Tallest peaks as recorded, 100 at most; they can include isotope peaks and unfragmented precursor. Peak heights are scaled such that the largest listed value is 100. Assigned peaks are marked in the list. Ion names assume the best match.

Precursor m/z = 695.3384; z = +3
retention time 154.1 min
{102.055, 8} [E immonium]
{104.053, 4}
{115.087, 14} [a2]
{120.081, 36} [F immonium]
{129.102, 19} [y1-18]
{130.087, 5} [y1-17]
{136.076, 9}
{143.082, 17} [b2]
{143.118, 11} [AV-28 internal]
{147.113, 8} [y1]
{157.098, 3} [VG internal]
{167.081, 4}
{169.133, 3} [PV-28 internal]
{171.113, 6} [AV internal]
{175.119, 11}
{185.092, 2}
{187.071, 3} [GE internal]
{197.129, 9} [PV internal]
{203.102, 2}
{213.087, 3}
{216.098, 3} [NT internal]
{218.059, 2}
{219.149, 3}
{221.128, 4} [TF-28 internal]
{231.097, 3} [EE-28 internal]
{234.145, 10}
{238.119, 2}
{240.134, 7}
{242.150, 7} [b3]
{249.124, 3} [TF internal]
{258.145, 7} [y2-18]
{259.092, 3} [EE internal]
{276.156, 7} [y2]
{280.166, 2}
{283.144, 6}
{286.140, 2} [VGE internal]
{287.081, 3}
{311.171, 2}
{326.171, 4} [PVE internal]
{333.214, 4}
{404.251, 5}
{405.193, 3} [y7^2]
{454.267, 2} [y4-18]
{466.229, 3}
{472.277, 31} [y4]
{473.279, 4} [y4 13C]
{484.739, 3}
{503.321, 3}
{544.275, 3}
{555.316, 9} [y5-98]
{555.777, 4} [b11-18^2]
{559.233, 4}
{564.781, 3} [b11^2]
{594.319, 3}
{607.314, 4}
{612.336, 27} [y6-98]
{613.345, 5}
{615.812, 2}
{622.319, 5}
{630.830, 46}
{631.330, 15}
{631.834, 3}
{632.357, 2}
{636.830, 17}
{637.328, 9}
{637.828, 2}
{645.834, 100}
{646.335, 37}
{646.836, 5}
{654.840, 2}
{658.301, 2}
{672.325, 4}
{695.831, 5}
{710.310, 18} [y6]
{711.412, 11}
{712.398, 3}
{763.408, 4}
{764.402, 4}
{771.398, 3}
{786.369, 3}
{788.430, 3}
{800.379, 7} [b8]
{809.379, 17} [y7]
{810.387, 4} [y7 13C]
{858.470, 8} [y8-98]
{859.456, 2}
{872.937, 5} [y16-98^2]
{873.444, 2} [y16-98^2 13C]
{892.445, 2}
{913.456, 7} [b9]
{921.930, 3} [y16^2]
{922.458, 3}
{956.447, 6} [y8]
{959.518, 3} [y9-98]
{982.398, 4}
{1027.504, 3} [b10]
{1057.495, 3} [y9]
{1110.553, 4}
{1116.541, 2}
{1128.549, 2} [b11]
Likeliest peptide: AAVGEEKDINTFVGT[Phospho]PVEK, firm
Elemental formula: C88H143N22O34P
Calculated mass: 2082.9875 Da
Error: +2.8 ppm
Share of listed intensity explained: 46%
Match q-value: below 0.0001
From protein: Proliferation marker protein Ki-67 (MKI67, P46013)
Organism: Homo sapiens
Neutral mass: 2082.993 Da

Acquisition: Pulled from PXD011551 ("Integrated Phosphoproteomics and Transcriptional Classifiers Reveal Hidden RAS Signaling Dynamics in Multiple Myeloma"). The analysed material came from Homo sapiens. Recorded for this sample: health: multiple myeloma; strain: MM.1S; extract: phosphopeptide enrichment (Fe3+-IMAC). The protein sample was treated with trypsin for digestion. Recorded with HCD fragmentation (instrument: Q Exactive Plus).